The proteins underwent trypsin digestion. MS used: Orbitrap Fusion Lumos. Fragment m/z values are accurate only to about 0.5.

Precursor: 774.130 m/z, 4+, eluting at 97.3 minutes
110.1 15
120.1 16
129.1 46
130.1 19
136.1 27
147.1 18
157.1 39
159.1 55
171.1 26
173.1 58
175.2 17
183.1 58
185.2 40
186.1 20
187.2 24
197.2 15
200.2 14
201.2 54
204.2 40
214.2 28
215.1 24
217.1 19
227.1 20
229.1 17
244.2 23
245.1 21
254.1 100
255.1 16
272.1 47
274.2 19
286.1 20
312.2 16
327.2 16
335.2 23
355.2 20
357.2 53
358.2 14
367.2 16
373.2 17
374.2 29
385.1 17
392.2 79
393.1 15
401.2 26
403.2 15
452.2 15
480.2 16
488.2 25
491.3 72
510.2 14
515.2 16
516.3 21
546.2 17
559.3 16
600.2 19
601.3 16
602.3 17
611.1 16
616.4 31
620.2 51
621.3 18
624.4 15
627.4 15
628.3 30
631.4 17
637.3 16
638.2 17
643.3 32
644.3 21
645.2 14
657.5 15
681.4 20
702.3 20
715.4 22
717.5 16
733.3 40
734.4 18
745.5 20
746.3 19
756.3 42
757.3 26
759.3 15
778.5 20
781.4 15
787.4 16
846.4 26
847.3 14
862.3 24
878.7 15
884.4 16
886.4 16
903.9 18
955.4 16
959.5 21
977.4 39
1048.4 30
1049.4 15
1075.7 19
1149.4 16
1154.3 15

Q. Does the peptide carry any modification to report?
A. The answer is no.

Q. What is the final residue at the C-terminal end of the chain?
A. Lysine, symbol K.

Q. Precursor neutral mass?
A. Computed: 3092.491 Da. Method: (m/z − 1.00728) × 4.

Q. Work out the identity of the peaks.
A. 147.1 is y1, 204.2 is y2, 335.2 is y3, 392.2 is y4, 491.3 is y5, 620.2 is y6, 733.3 is y7, 862.3 is y8, 977.4 is y9, 1048.4 is y10, 1149.4 is y11, 1154.3 is y22^2, 201.2 is b2, 272.1 is b3, 385.1 is b4, 787.4 is b7, 781.4 is b14^2, 129.1 is y1-H2O, 374.2 is y4-H2O, 254.1 is b3-H2O, 173.1 is a2, 357.2 is a4, 846.4 is a8, 367.2 is b4-H2O or y7^2, 903.9 is y17^2 or y25^3, 110.1 is H immonium, 159.1 is W immonium, 393.1 is y4 M+1, 621.3 is y6 M+1, 734.4 is y7 M+1, 1049.4 is y10 M+1

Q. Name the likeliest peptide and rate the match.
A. LSAITDWSAENVHHAIQATADELEVGMGK, confident

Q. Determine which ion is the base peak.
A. m/z 254.1 is labelled b3-H2O, which refers to the first 3 residues (LSA), charge 1+ after loss of water.

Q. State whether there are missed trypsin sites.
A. Zero.